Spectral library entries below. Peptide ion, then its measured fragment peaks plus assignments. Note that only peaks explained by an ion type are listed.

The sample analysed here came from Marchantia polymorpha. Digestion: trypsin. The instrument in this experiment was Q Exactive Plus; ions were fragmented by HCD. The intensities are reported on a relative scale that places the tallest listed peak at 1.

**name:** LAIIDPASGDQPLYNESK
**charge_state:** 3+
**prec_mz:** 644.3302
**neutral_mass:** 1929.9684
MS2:
101.071 <0.187> Imm-Q
102.055 <0.096> Imm-E
129.102 <0.197> y1-H2O
136.075 <0.180> Imm-Y
147.112 <0.182> y1
157.133 <0.263> a2
173.092 <0.429> y3-H2O++
185.128 <0.459> b2
234.144 <0.155> y2
260.086 <0.116> int SGD
298.211 <0.304> b3
342.201 <0.150> int IID
388.148 <0.101> int SGDQ
413.238 <0.091> int AIID
425.718 <0.376> y7++
428.176 <0.193> int PASGD
477.229 <0.198> y4
526.322 <0.188> b5
556.234 <0.142> int PASGDQ
617.290 <0.108> int PLYNE
640.291 <0.378> y5
703.332 <0.110> y13++
753.375 <0.175> y6
850.427 <1.000> y7
961.455 <0.125> y8-NH3
Estimated confidence: firm, 99%

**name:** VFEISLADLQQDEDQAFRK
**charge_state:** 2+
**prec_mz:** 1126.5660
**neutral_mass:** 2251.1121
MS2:
120.080 <0.221> Imm-F
129.103 <0.157> y1-H2O
201.122 <0.197> int IS
219.149 <0.337> a2
247.143 <0.648> b2
277.118 <0.180> int FE
303.214 <0.146> y2
330.167 <0.094> int EIS
376.186 <1.000> b3
390.203 <0.151> int FEI
450.282 <0.156> y3
461.277 <0.101> a4
489.270 <0.217> b4
521.320 <0.118> y4
558.292 <0.378> b5-H2O
576.304 <0.234> b5
649.378 <0.550> y5
671.377 <0.171> b6-H2O
689.379 <0.142> b6
746.851 <0.077> y12++
760.425 <0.146> b7
764.403 <0.156> y6
782.379 <0.139> y13++
838.912 <0.224> y14++
857.436 <0.084> b8-H2O
875.446 <0.305> b8
882.428 <0.426> y15++
893.454 <0.319> y7
938.969 <0.355> y16++
988.530 <0.099> b9
994.491 <0.078> y17-H2O++
1003.492 <0.357> y17++
1008.473 <0.255> y8
1077.036 <0.102> y18++
1117.554 <0.215> precursor-H2O++
1119.510 <0.084> y9-NH3
1136.530 <0.433> y9
1247.562 <0.120> y10-NH3
1264.591 <0.469> y10
1377.677 <0.544> y11
1475.672 <0.078> y12-NH3
1492.699 <0.825> y12
1563.737 <0.856> y13
1676.821 <0.267> y14
1763.845 <0.481> y15
1876.916 <0.124> y16
Estimated confidence: firm, 99%

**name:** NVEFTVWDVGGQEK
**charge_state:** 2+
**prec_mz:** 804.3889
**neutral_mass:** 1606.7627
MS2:
101.071 <0.074> Imm-Q
102.055 <0.134> Imm-E
120.081 <0.162> Imm-F
129.102 <0.111> y1-H2O
147.113 <0.157> y1
186.123 <1.000> a2
201.122 <0.088> int TV
214.118 <0.732> b2
229.117 <0.082> int VE
249.122 <0.083> int FT
258.143 <0.078> y2-H2O
276.154 <0.062> y2
343.160 <0.474> b3
461.233 <0.093> y4
490.226 <0.071> b4
518.256 <0.362> y5
573.261 <0.076> b5-H2O
591.271 <0.066> b5
617.322 <0.316> y6
672.335 <0.068> b6-H2O
732.352 <0.309> y7
918.429 <0.844> y8
1017.499 <0.300> y9
1118.548 <0.446> y10
1265.610 <0.368> y11
1394.659 <0.364> y12
Estimated confidence: firm, 99%